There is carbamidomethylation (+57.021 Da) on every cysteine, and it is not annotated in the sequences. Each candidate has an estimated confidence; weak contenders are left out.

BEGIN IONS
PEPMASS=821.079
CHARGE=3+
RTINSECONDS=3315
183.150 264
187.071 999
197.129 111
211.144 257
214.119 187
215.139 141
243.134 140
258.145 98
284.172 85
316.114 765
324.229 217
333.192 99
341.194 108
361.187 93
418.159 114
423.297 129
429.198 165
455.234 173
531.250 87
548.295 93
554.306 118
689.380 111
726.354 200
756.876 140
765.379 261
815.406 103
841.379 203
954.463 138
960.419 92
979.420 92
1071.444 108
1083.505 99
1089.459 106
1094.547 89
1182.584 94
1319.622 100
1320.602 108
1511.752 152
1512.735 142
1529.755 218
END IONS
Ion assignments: -
Proposed peptide: none found
Observed mass: 2460.215 Da

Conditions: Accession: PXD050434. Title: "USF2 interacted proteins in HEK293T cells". This one is from Homo sapiens. Cleavage enzyme: trypsin. For these measurements the instrument was Orbitrap Exploris 240 and fragmentation was done by HCD.